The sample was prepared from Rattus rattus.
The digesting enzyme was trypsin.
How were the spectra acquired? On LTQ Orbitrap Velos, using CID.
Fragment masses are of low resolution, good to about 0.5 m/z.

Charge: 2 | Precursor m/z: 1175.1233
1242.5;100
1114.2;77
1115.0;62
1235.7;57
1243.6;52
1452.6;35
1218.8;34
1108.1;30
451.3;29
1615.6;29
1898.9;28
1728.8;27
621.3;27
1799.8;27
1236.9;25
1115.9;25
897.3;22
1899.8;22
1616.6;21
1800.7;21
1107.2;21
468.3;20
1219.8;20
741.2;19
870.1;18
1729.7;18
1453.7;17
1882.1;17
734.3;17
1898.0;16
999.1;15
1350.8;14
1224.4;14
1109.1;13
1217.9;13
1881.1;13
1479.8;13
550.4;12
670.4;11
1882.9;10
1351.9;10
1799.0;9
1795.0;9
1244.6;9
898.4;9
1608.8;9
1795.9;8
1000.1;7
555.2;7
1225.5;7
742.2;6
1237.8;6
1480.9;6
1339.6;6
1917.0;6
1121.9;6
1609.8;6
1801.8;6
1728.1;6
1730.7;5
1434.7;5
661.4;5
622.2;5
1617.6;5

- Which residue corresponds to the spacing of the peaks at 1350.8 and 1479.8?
  A difference of 129.0 is observed; it matches glutamate (E), residue mass 129.0.

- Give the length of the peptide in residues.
  15 residues.

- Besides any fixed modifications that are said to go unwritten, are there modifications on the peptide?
  Yes, this peptide has an iTRAQ 8-plex tag on the N-terminus and an iTRAQ 8-plex tag on K15.

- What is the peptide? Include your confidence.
  [+304.2054]-YSGEEEDQPIYLAVK[+304.2054] (0.99)

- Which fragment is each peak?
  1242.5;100 b8
1114.2;77 b7
1115.0;62 b7 M+1
1235.7;57 y8
1243.6;52 b8 M+1
1452.6;35 b10
1218.8;34 unknown
1108.1;30 unknown
451.3;29 y1
1615.6;29 b11
1898.9;28 b14
1728.8;27 b12
621.3;27 y3
1799.8;27 b13
1236.9;25 y8 M+1
1115.9;25 unknown
897.3;22 y5
1899.8;22 b14 M+1
1616.6;21 b11 M+1
1800.7;21 b13 M+1
1107.2;21 unknown
468.3;20 b1
1219.8;20 unknown
741.2;19 b4
870.1;18 unknown
1729.7;18 b12 M+1
1453.7;17 b10 M+1
1882.1;17 y14
734.3;17 y4
1898.0;16 unknown
999.1;15 unknown
1350.8;14 y9
1224.4;14 b8-H2O
1109.1;13 unknown
1217.9;13 unknown
1881.1;13 unknown
1479.8;13 y10
550.4;12 y2
670.4;11 unknown
1882.9;10 y14 M+1
1351.9;10 y9 M+1
1799.0;9 unknown
1795.0;9 y13
1244.6;9 unknown
898.4;9 y5 M+1
1608.8;9 y11
1795.9;8 y13 M+1
1000.1;7 unknown
555.2;7 b2
1225.5;7 unknown
742.2;6 b4 M+1
1237.8;6 unknown
1480.9;6 y10 M+1
1339.6;6 b9
1917.0;6 unknown
1121.9;6 unknown
1609.8;6 y11 M+1
1801.8;6 unknown
1728.1;6 unknown
1730.7;5 unknown
1434.7;5 b10-H2O
661.4;5 unknown
622.2;5 y3 M+1
1617.6;5 unknown

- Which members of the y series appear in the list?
  y1, y2, y3, y4, y5, y8, y9, y10, y11, y13 and y14.

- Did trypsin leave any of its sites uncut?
  No site was missed.